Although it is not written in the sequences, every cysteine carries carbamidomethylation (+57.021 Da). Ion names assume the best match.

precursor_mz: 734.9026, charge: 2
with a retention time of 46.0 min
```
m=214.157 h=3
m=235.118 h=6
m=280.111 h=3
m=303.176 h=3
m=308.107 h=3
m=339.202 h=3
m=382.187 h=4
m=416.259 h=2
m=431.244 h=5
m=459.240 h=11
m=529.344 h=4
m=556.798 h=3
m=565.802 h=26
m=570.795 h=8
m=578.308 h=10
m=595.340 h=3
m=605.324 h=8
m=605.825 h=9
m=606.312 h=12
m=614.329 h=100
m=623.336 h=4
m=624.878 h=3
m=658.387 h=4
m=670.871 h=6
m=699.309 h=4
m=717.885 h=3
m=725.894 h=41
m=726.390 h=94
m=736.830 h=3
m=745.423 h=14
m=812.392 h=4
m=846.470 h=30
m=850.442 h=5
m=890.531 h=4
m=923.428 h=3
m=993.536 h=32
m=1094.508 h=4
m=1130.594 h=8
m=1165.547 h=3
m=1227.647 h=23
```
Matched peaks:
  614.329 y10^2
  726.390 p-17^2
  725.894 p-18^2
  993.536 y8
  846.470 y7
  565.802 y9^2
  1227.647 y10
  745.423 y6
  606.312 b5-17
  459.240 b4-17
  1130.594 y9
  605.324 b5-18
  670.871 y11^2
  235.118 internal PH
  658.387 y5
  382.187 internal PHF
  529.344 y4
  699.309 internal PHFTSE
  623.336 b5
  303.176 y2
  214.157 a2
  339.202 b3
  923.428 b8-17
  556.798 y9-18^2
  416.259 y3
Sequence: QLPHFTSEIIQR
ID confidence: very strong, 99%
Not ruled out: none
Mass error: +4.9 ppm
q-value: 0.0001
Neutral mass: 1467.791 Da

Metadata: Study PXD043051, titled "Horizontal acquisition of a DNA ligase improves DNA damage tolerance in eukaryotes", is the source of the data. Biological source: Adineta vaga. Sample details: material: whole animal soluble protein extract. The digestion used trypsin. MS instrument: timsTOF Pro.